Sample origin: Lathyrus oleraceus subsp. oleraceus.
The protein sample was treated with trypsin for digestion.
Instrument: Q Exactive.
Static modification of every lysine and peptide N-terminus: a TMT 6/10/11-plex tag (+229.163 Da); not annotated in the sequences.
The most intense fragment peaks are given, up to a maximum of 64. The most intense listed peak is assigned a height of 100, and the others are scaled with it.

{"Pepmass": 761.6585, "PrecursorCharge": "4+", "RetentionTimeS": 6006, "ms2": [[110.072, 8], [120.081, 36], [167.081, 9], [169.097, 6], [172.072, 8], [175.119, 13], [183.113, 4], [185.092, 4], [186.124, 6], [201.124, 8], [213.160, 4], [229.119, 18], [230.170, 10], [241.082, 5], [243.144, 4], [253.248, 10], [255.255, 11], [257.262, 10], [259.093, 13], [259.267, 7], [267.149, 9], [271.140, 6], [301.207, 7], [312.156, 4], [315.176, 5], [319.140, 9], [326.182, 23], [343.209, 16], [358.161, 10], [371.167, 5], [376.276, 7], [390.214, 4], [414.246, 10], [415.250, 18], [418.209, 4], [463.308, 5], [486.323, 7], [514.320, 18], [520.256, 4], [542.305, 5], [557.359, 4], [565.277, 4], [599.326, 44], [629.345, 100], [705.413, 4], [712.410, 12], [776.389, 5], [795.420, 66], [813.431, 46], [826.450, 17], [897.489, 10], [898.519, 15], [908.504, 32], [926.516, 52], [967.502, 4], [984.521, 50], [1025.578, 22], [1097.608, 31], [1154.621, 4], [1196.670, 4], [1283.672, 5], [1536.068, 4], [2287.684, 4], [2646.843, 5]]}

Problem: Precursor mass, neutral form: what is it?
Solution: By the relation M = (m/z − 1.00728) × 4, M is 3042.605 Da.

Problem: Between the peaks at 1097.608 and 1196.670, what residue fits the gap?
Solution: The observed gap, 99.062, agrees with the residue mass of valine (V), 99.068.

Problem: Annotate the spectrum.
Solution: 629.345 b4; 795.420 b6-H2O; 926.516 b7; 984.521 y10; 813.431 b6; 599.326 y6; 120.081 imm F; 908.504 b7-H2O; 1097.608 y11; 326.182 y3-NH3; 1025.578 b8; 415.250 b2; 229.119 int(VE); 514.320 b3; 826.450 y8; 343.209 y3; 898.519 a7; 175.119 y1; 259.093 int(EE); 712.410 y7; 897.489 y9; 230.170 cleaved tag; 414.246 y4; 358.161 int(VEE); 319.140 int(FGN); 167.081 int(PS-H2O); 201.124 int(SL); 172.072 int(GN); 301.207 b1; 486.323 a3; 169.097 int(AP); 271.140 int(GNV); 1283.672 b10; 542.305 y5; 241.082 int(EE-H2O); 1196.670 y12; 213.160 int(LV); 185.092 int(PS); 312.156 int(VDP); 183.113 int(SL-H2O); 1154.621 b9; 418.209 int(FGNV); 967.502 y10-NH3

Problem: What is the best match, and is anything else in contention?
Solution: ANVDPSLVEEVFFGNVLSANLGQAPAR - firm